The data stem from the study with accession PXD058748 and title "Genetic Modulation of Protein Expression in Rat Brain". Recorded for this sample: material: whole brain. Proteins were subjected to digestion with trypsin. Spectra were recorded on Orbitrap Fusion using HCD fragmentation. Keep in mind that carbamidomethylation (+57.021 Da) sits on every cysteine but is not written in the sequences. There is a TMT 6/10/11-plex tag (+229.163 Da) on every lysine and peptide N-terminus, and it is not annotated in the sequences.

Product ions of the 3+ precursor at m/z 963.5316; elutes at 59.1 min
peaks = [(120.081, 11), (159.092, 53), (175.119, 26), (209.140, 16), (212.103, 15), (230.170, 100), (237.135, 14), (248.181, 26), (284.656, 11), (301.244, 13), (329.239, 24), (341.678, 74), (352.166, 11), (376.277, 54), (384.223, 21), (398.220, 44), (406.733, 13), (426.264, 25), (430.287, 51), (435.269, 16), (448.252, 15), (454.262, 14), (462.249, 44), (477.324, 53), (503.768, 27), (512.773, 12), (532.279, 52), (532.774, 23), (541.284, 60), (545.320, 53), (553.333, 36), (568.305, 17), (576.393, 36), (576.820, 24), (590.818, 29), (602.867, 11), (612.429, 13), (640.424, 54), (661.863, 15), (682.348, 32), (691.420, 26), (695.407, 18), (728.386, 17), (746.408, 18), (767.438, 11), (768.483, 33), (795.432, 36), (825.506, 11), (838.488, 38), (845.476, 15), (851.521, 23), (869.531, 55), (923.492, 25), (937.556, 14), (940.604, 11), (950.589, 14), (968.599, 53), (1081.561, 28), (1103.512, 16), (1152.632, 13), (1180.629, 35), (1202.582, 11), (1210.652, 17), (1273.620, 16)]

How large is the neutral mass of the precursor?
A neutral mass of 2887.573 Da follows from (m/z − 1.00728) × 3.

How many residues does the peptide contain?
Residue count: 24.

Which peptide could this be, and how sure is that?
VTPIQTVHVGQLLAVNAEEDAWLR 99%

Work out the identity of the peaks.
y1 (175.119), y4 (545.320), y9 (1103.512), y10 (1202.582), y11 (1273.620), b1 (329.239), b2 (430.287), b4 (640.424), b5 (768.483), b6 (869.531), b7 (968.599), b8++ (553.333), b9++ (602.867), b11++ (695.407), b6-H2O (851.521), b7-H2O (950.589), a1 (301.244), a4 (612.429), a7 (940.604), immonium W (159.092), cleaved tag (230.170)